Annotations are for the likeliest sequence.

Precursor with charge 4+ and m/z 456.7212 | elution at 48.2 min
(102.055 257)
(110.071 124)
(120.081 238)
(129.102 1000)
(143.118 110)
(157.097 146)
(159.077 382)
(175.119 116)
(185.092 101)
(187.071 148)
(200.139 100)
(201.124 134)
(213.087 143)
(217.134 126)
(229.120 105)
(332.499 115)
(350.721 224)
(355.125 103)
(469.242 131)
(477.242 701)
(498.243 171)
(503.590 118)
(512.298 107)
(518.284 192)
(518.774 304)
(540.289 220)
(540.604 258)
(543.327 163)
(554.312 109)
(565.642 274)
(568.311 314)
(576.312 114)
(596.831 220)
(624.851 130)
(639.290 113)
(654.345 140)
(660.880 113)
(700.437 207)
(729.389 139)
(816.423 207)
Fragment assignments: 175.119 y1; 639.290 y5; 498.243 y8²⁺; 332.499 y8³⁺; 503.590 y12³⁺; 187.071 b2; 159.077 a2; 102.055 Imm-E; 110.071 Imm-H; 120.081 Imm-F
Call: DAEFKTHPMKFMEGR
Probability correct: 90%
Other candidates: none
Chemical formula: C80H122N22O23S2
Mass error: +3.4 ppm
Explained intensity: 22%

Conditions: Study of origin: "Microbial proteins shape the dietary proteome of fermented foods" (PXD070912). Sample details: material: tempeh; extract: SDS lysate, S-Trap tryptic peptides. Proteins were digested with trypsin. Instrument: Orbitrap Exploris 480; fragmentation: HCD.